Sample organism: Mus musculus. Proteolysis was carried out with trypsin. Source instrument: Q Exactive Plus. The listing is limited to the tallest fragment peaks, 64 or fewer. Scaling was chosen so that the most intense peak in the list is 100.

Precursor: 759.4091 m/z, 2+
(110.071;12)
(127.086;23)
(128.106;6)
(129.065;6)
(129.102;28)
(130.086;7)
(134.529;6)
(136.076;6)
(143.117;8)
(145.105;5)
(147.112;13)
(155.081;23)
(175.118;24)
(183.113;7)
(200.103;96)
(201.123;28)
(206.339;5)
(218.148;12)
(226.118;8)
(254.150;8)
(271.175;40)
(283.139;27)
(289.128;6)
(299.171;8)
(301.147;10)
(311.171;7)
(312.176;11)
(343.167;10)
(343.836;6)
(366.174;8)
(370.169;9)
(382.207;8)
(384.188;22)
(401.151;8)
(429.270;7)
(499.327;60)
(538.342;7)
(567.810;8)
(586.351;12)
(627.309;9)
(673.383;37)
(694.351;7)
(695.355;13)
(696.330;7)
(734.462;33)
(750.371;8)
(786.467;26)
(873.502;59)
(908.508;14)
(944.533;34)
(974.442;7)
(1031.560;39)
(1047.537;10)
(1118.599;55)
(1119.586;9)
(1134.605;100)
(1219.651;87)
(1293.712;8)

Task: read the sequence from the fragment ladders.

Neutral mass 1516.804 Da (precursor m/z 759.4091, 2+).

y series, C-terminal residue first, counted from water plus a proton (19.018):
y1 147.112: +128.094 = K
y2 218.148: +71.036 = A
y ion 499.327: +281.179 = an open gap
y ion 586.351: +87.024 = S
y ion 673.383: +87.032 = S
y ion 786.467: +113.084 = L/I
y ion 873.502: +87.035 = S
y ion 944.533: +71.031 = A
y ion 1031.560: +87.027 = S
y ion 1118.599: +87.039 = S
y ion 1219.651: +101.052 = T
How far from the last y ion to MH+? 298.16 = an open gap

b ladder, starting at 1.007 for a proton, read from the N-terminus:
b ion 129.065: +128.058 = maybe Q, or A + G; order not shown
b ion 200.103: +71.038 = A
b ion 299.171: +99.068 = V

What the steps support is <gap 128.058>AVTSSASLSS<gap 281.179>AK; they leave the rest open. Leu and Ile weigh the same, so both are written L.

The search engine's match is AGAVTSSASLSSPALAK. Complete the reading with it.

Gap 128.058 -> AG (128.059)
Gap 281.179 -> PAL (281.174)
Its calculated mass is 1516.810 Da, and the precursor gives 1516.804.

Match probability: 99%
Ions assigned:
129.07	b(2)
129.10	y(1)-H2O
130.09	y(1)-NH3
147.11	y(1)
200.10	b(3)
201.12	y(2)-NH3
218.15	y(2)
271.18	a(4)
299.17	b(4)
382.21	b(5)-H2O
499.33	y(5)
586.35	y(6)
627.31	b(8)-H2O
673.38	y(7)
786.47	y(8)
873.50	y(9)
944.53	y(10)
1031.56	y(11)
1118.60	y(12)
1219.65	y(13)